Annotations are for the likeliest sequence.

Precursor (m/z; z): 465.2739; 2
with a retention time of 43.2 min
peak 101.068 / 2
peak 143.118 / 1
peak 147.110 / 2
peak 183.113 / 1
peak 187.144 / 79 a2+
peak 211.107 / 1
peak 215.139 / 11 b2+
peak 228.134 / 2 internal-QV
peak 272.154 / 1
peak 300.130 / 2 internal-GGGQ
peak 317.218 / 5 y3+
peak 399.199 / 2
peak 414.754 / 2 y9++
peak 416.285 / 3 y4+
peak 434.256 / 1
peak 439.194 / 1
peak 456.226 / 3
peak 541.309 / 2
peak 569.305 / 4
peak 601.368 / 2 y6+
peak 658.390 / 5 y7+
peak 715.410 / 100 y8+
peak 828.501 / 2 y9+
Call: TIGGGQVGIK
Estimated probability: 99%
Also possible: none in contention
Modifications: none | Chemical formula: C40H72N12O13 | Intensity explained: 91% | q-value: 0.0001

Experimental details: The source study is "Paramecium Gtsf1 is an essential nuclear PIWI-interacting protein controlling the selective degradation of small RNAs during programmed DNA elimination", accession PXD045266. Derived from Paramecium triaurelia. The sample: strain: 51; material: whole cells; time: about 1.5 h before onset of autogamy; extract: anti-FLAG immunoprecipitation. The protease used was trypsin. Data were collected on LTQ Orbitrap Elite.